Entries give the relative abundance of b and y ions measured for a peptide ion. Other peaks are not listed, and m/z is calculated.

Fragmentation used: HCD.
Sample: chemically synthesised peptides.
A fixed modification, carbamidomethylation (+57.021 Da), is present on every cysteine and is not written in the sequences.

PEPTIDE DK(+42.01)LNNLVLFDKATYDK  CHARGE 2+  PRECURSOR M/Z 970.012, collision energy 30
(147.113,13.0%)(y1) (262.140,23.0%)(y2) (286.140,100.0%)(b2) (399.224,35.0%)(b3) (425.203,16.0%)(y3)
(513.267,9.0%)(b4) (526.251,19.0%)(y4) (597.288,19.0%)(y5) (627.310,13.0%)(b5) (707.390,2.0%)(b12^2+)
(725.383,26.0%)(y6) (740.394,36.0%)(b6) (770.904,7.0%)(y13^2+) (827.446,11.0%)(y14^2+) (839.462,13.0%)(b7)
(840.410,20.0%)(y7) (912.499,5.0%)(y15^2+) (987.478,32.0%)(y8) (1100.562,61.0%)(y9) (1199.631,45.0%)(y10)
(1312.715,14.0%)(y11) (1413.774,2.0%)(b12) (1426.758,12.0%)(y12) (1540.801,14.0%)(y13) (1653.885,6.0%)(y14)

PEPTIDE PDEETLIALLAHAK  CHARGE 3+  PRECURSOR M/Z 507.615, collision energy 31
(147.113,15.0%)(y1) (213.087,7.0%)(b2) (218.150,6.0%)(y2) (270.169,2.0%)(y5^2+) (326.711,12.0%)(y6^2+)
(342.130,19.0%)(b3) (355.209,24.0%)(y3) (362.229,15.0%)(y7^2+) (418.771,7.0%)(y8^2+) (426.246,46.0%)(y4)
(471.172,30.0%)(b4) (539.330,74.0%)(y5) (572.220,40.0%)(b5) (652.414,57.0%)(y6) (654.880,5.0%)(y12^2+)
(685.304,67.0%)(b6) (723.451,100.0%)(y7) (798.388,20.0%)(b7) (836.535,22.0%)(y8) (869.425,19.0%)(b8)
(949.619,3.0%)(y9)

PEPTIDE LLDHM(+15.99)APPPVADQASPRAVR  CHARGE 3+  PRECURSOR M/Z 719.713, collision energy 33
(175.119,7.0%)(y1) (397.697,2.0%)(b7^2+) (442.757,15.0%)(y8^2+) (446.223,3.0%)(b8^2+) (479.261,9.0%)(b4)
(585.323,3.0%)(y11^2+) (626.297,9.0%)(b5) (633.849,8.0%)(y12^2+) (682.376,24.0%)(y13^2+) (697.334,11.0%)(b6)
(730.902,100.0%)(y14^2+) (766.421,46.0%)(y15^2+) (839.938,14.0%)(y16^2+) (884.506,6.0%)(y8) (1070.570,10.0%)(y10)
(1266.691,2.0%)(y12)

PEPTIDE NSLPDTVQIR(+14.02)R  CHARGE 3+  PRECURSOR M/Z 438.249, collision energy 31
(175.119,6.0%)(y1) (202.082,8.0%)(b2) (315.166,4.0%)(b3) (343.227,1.0%)(y5^2+) (393.751,37.0%)(y6^2+)
(451.264,11.0%)(y7^2+) (499.791,100.0%)(y8^2+) (556.333,17.0%)(y9^2+) (586.378,1.0%)(y4) (599.849,9.0%)(y10^2+)

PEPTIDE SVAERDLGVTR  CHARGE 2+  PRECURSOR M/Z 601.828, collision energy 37
(175.119,97.9%)(y1) (187.108,62.1%)(b2) (258.145,16.8%)(b3) (276.167,12.6%)(y2) (375.235,4.2%)(y3)
(408.738,35.8%)(y7^2+) (432.257,29.5%)(y4) (473.259,4.2%)(y8^2+) (508.778,15.8%)(y9^2+) (543.289,14.7%)(b5)
(545.341,100.0%)(y5) (558.312,4.2%)(y10^2+) (658.315,65.3%)(b6) (660.367,43.2%)(y6) (771.400,6.3%)(b7)
(828.421,49.5%)(b8) (927.489,41.1%)(b9) (945.511,3.2%)(y8) (1028.537,15.8%)(b10)

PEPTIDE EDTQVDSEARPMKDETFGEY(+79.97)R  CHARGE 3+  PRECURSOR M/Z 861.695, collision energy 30
(175.119,3.0%)(y1) (245.077,15.0%)(b2) (346.124,4.0%)(b3) (418.149,10.0%)(y2) (474.183,10.0%)(b4)
(573.251,3.0%)(b5) (604.213,12.0%)(y4) (612.750,2.0%)(y9^2+) (726.797,6.0%)(y11^2+) (751.281,8.0%)(y5)
(804.847,7.0%)(y12^2+) (840.366,22.0%)(y13^2+) (852.329,11.0%)(y6) (904.887,5.0%)(y14^2+) (948.403,53.0%)(y15^2+)
(981.371,10.0%)(y7) (1005.917,100.0%)(y16^2+) (1055.451,59.0%)(y17^2+) (1096.398,7.0%)(y8) (1119.480,7.0%)(y18^2+)
(1131.491,3.0%)(b10) (1170.004,9.0%)(y19^2+)